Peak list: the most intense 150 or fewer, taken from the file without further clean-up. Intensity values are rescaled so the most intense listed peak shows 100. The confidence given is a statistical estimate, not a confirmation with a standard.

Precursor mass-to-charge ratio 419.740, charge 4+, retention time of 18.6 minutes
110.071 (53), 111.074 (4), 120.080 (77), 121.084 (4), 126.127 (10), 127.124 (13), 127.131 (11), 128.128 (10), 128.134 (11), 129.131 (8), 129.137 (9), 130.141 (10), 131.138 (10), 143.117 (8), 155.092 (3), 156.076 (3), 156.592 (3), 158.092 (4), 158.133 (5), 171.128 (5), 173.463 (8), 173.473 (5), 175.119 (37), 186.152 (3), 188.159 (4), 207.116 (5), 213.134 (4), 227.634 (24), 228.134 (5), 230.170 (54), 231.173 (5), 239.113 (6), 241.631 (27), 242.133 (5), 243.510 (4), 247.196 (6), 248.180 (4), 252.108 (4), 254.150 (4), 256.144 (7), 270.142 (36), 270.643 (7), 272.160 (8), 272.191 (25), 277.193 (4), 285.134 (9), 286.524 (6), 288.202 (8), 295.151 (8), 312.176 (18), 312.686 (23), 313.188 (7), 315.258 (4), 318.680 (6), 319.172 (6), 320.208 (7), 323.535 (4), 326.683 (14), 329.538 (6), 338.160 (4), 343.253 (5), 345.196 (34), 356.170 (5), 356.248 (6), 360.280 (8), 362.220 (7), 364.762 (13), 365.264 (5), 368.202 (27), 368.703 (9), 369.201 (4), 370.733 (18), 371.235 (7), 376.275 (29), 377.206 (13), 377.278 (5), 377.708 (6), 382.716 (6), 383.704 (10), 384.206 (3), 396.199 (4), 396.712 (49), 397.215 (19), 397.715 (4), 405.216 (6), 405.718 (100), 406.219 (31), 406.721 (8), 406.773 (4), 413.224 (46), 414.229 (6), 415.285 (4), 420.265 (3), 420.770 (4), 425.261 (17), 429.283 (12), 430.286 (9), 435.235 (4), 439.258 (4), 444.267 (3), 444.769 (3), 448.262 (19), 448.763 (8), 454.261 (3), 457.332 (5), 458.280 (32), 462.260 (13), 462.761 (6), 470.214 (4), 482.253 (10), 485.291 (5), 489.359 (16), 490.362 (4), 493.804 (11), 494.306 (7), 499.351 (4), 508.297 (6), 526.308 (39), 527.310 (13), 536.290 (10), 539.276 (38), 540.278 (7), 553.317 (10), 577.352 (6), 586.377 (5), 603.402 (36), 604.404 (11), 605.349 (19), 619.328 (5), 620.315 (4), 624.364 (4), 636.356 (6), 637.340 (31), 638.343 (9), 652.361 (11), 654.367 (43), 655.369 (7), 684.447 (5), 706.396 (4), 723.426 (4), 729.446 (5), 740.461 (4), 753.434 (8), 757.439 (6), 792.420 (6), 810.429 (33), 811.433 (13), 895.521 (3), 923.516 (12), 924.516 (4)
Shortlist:
1) (tmt)-DHGLTGLVQLTHR (99%)
Modified residues: a TMT 6/10/11-plex tag on the N-terminus
Elemental formula: C70[13C]4H123N22[15N]O21
Theoretical neutral mass: 1674.9368 Da
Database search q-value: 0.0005
Species: Chaetomium thermophilum
Order not fixed by the main ion series: none
Fragment matches: 110.071 [immonium H]; 111.074 [immonium H iso1]; 126.127 [tag reporter]; 127.124 [tag reporter]; 127.131 [tag reporter]; 128.128 [tag reporter]; 128.134 [tag reporter]; 129.131 [tag reporter]; 129.137 [tag reporter]; 130.141 [tag reporter]; 131.138 [tag reporter]; 156.592 [y2++]; 158.092 [y1-NH3+]; 175.119 [y1+]; 207.116 [y3++]; 228.134 [internal-VQ]; 230.170 [tag ion]; 231.173 [tag ion iso1]; 239.113 [internal-TH]; 241.631 [b2++]; 242.133 [b2++ iso1]; 254.150 [internal-GLT-H2O]; 270.142 [b3++]; 270.643 [b3++ iso1]; 272.160 [internal-GLT]; 295.151 [y2-NH3+]; 312.176 [y2+]; 318.680 [y5-H2O++]; 319.172 [y5-NH3++]; 326.683 [b4++]; 345.196 [b1+]; 368.202 [b5-H2O++]; 368.703 [b5-H2O++ iso1]; 377.206 [b5++]; 377.708 [b5++ iso1]; 396.199 [y3-NH3+]; 396.712 [b6-H2O++]; 397.215 [b6-H2O++ iso1]; 397.715 [b6-H2O++ iso2]; 405.718 [b6++]; 406.219 [b6++ iso1]; 406.721 [b6++ iso2]; 413.224 [y3+]; 414.229 [y3+ iso1]; 454.261 [a2+]; 462.260 [b7++]; 462.761 [b7++ iso1]; 482.253 [b2+]; 508.297 [y4-H2O+]; 526.308 [y4+]; 527.310 [y4+ iso1]; 539.276 [b3+]; 540.278 [b3+ iso1]; 624.364 [a4+]; 636.356 [y5-H2O+]; 637.340 [y5-NH3+]; 638.343 [y5-NH3+ iso1]; 652.361 [b4+]; 654.367 [y5+]; 655.369 [y5+ iso1]; 753.434 [y6+]; 792.420 [b6-H2O+]; 810.429 [b6+]; 811.433 [b6+ iso1]; 895.521 [a7+]; 923.516 [b7+]; 924.516 [b7+ iso1]
Another precursor seems to contribute: (tmt)-DLFTQHLR/3 at m/z 420.24, with 288.202 [y2+]; 425.261 [y3+]; 458.280 [b2+]; 553.317 [y4+]; 605.349 [b3+]; 706.396 [b4+]

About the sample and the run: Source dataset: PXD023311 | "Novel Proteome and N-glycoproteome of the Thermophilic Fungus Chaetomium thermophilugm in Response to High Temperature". Material from Thermochaetoides thermophila was analysed. Experimental condition: strain: CGMCC 3.17990; material: mycelium; medium: CCM medium; time: 3 days growth; temperature: 30, 50 and 55 °C mixed in one TMT set; fraction: 16. Digestion: trypsin. Setup: Q Exactive Plus, HCD.